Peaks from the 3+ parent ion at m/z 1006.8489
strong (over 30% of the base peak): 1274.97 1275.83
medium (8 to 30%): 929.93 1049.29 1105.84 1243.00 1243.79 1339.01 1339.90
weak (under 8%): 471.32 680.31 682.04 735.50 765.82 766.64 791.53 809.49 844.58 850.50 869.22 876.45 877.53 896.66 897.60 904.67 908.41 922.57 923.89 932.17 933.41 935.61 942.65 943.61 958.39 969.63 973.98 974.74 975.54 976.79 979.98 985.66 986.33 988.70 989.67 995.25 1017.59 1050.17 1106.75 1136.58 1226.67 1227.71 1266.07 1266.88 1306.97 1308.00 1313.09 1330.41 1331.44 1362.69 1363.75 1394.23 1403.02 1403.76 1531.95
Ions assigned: 680.31 y5, 876.45 y7 +PV, 1136.58 y9 +LF, 1362.69 y11 +PE, 682.04 y11 2+, 765.82 y13 2+ +PA, 896.66 y16 2+ +GGM(+15.99), 932.17 y17 2+ +A, 1049.29 y19 2+ +SF, 1105.84 y20 2+ +I, 1274.97 y23 2+ +PQI, 1339.01 y24 2+ +Q, 471.32 b4, 809.49 b7 +PQI, 922.57 b8 +I, 791.53 b7-H2O, 929.93 y25-NH3 3+ or y25-H2O 3+
Candidates:
1. LTQQPQIISFAGGM(+15.99)PAPELFPVEEM(+15.99)KK - 0.99
PTMs: oxidation on M14 and oxidation on M25
Intensity explained: 47%
Backbone bonds with an ion: 11 of 26
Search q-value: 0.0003
Residues whose order the peaks leave open: L1-Q3, P5-I7, S9-F10, G12-M14, P15-A16, P17-E18, L19-F20, P21-V22, E23-K27

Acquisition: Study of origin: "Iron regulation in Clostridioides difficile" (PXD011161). Material from Clostridioides difficile 050-P50-2011 was analysed. Sample details: material: cells (cytoplasmic proteome); genotype: wild type; treatment: high iron; dose: 15 µM iron; time: exponential growth phase; medium: Clostridium difficile minimal medium (CDMM). The peptides result from digestion with trypsin. The fragmentation method was CID, and the measurements were made on LTQ Orbitrap Elite. Low-resolution MS/MS; allow 0.5 m/z on fragment masses.